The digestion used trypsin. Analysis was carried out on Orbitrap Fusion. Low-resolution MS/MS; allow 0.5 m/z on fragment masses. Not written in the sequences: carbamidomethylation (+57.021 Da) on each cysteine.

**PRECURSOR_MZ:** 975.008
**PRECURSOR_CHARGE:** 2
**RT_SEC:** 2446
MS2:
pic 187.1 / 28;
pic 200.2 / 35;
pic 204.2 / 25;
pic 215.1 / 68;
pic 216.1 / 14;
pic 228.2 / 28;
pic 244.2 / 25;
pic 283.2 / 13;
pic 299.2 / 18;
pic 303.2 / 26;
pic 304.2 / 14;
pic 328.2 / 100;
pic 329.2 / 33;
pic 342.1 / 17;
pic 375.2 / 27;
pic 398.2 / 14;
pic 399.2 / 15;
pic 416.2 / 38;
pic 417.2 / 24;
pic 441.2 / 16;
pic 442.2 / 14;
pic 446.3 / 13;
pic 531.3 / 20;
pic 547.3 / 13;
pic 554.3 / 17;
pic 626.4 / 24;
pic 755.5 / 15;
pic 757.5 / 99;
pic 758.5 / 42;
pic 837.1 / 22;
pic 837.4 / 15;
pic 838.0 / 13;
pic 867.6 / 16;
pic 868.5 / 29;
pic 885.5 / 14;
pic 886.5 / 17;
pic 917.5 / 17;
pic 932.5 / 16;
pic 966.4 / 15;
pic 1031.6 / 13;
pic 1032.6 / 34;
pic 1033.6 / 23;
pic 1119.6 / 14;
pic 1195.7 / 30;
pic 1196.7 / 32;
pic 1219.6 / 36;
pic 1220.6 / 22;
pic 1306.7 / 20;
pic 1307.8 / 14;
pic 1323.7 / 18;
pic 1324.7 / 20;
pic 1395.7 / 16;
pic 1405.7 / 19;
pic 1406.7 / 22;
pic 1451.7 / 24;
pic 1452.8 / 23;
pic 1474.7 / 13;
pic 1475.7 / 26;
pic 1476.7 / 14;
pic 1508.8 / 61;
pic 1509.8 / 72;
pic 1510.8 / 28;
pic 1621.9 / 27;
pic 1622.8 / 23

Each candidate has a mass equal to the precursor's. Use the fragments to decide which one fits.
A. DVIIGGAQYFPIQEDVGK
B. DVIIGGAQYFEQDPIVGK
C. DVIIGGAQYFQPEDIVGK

DVIIGGAQYFQPEDIVGK, option C.

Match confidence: 99%
Identified fragments: 204.2 (y2 +GK); 303.2 (y3 +V); 416.2 (y4 +I); 531.3 (y5 +D); 757.5 (y7 +PE); 885.5 (y8 +Q); 1032.6 (y9 +F); 1195.7 (y10 +Y); 1323.7 (y11 +Q); 1451.7 (y13 +GA); 1508.8 (y14 +G); 1621.9 (y15 +I); 215.1 (b2 +DV); 328.2 (b3 +I); 441.2 (b4 +I); 626.4 (b7 +GGA); 917.5 (b9 +QY); 398.2 (y4-H2O); 399.2 (y4-NH3); 187.1 (a2 or y2-NH3); 758.5 (y7 isotope); 1033.6 (y9 isotope); 1452.8 (y13 isotope); 1622.8 (y15 isotope)